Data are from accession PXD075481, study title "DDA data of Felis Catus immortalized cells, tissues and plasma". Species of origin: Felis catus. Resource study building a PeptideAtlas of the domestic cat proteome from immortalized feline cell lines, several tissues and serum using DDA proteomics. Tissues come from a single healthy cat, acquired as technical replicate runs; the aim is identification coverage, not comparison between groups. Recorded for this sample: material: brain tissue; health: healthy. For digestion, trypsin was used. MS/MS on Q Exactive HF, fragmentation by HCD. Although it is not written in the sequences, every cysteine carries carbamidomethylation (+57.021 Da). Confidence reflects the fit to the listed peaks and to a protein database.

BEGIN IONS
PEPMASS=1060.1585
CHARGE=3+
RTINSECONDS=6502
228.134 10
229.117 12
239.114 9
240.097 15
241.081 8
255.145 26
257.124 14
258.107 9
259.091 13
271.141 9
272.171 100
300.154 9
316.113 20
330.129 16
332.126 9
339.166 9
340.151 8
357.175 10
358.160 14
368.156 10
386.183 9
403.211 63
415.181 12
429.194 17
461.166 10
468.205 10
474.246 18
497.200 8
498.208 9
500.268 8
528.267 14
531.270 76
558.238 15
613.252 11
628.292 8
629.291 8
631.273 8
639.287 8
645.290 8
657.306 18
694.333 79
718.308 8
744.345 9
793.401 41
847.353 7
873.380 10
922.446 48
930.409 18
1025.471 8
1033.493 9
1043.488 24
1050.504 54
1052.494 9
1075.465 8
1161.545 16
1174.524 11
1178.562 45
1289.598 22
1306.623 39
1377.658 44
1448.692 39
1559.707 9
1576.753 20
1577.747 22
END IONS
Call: VAEDLESEGLMAEEVQAAQQQEVYGAMPR [near certain]
Monoisotopic mass: 3177.4594 Da
Precursor error: -1.8 ppm
Matched intensity: 86%
Bond coverage: 22 of 28
Organism: Felis catus
Neutral mass: 3177.454 Da
Residues the ladder does not order: V1-E3, A12-V15, P28-R29
What each peak is: internal VQ = 228.13; y(4)-NH3(2+) = 229.12; internal QE-H2O = 240.10; internal EE-H2O = 241.08; y(2)-NH3 = 255.15; internal QQ = 257.12; internal QE = 258.11; internal EE = 259.09; internal QAA = 271.14; y(2) = 272.17; b(3) = 300.15; internal AED = 316.11; internal AEE = 330.13; internal MAE = 332.13; internal EVQ-H2O = 339.17; internal EDL-H2O = 340.15; internal EVQ = 357.18; internal EDL = 358.16; y(3)-NH3 = 386.18; y(3) = 403.21; b(4) = 415.18; internal MAEE = 461.17; y(4) = 474.25; a(5) = 500.27; b(5) = 528.27; y(5) = 531.27; b(6) = 657.31; y(6) = 694.33; b(7) = 744.35; y(7) = 793.40; b(8) = 873.38; y(8) = 922.45; b(9) = 930.41; b(10)-H2O = 1025.47; b(10) = 1043.49; y(9) = 1050.50; y(10)-NH3 = 1161.55; b(11) = 1174.52; y(10) = 1178.56; y(11)-NH3 = 1289.60; y(11) = 1306.62; y(12) = 1377.66; y(13) = 1448.69; y(14) = 1576.75; y(14) iso1 = 1577.75